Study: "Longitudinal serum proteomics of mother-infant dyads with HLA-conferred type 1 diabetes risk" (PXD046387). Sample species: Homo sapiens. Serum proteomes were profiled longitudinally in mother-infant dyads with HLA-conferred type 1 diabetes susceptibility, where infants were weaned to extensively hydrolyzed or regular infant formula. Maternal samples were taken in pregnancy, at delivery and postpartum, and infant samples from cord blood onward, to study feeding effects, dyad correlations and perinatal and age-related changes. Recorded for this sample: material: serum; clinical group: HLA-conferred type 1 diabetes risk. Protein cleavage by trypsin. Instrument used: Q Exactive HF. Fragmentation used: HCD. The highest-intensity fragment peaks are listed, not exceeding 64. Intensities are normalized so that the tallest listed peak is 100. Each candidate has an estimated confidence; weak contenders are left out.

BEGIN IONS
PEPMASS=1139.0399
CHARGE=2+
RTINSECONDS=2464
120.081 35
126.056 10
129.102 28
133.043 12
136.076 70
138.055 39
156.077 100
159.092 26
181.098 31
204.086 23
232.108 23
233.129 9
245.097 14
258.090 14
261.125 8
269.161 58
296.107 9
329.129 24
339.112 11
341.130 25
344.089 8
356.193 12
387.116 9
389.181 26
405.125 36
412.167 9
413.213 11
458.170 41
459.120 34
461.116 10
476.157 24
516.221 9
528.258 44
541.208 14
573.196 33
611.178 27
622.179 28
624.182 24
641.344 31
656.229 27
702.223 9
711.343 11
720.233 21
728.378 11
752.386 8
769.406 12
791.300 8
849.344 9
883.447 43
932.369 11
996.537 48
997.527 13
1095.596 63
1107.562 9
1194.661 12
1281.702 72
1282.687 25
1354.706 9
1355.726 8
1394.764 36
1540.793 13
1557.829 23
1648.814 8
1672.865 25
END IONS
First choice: M[Oxidation]PC[Carbamidomethyl]AEDYLSVVLNQLC[Carbamidomethyl]VLH 90% / MP[Oxidation]C[Carbamidomethyl]AEDYLSVVLNQLC[Carbamidomethyl]VLH 10%
The fragments leave the site open.
Mods: oxidation on M1, carbamidomethylation on C3 and carbamidomethylation on C16
Elemental formula: C98H157N25O31S3
Precursor mass error: +0.6 ppm
Matched intensity: 65%
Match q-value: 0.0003
Source protein: Albumin (ALB, P02768)
Residues: 470-488
Species: Homo sapiens
Precursor neutral mass: 2276.065 Da
Specificity: one end was not made by the enzyme
Residues the ladder does not order: M1-P2, C16-V17
Ions assigned under the best match: Imm-C(cam) = 133.04 | Imm-Y = 136.08 | y1 = 156.08 | b2-CH4SO = 181.10 | b2 = 245.10 | int. PC[Carbamidomethyl] = 258.09 | y2 = 269.16 | int. PC[Carbamidomethyl]A = 329.13 | b3-CH4SO = 341.13 | int. LNQ = 356.19 | b3-H2O = 387.12 | b3 = 405.13 | b4-CH4SO = 412.17 | int. PC[Carbamidomethyl]AE = 458.17 | b4 = 476.16 | int. NQLC[Carbamidomethyl] = 516.22 | y4 = 528.26 | b5-CH4SO = 541.21 | int. PC[Carbamidomethyl]AED = 573.20 | y5 = 641.34 | b6-H2O = 702.22 | b6 = 720.23 | y6-NH3 = 752.39 | y6 = 769.41 | y7 = 883.45 | y8 = 996.54 | y9 = 1095.60 | y10 = 1194.66 | y11 = 1281.70 | y12 = 1394.76 | y13-NH3 = 1540.79 | y13 = 1557.83 | y14 = 1672.87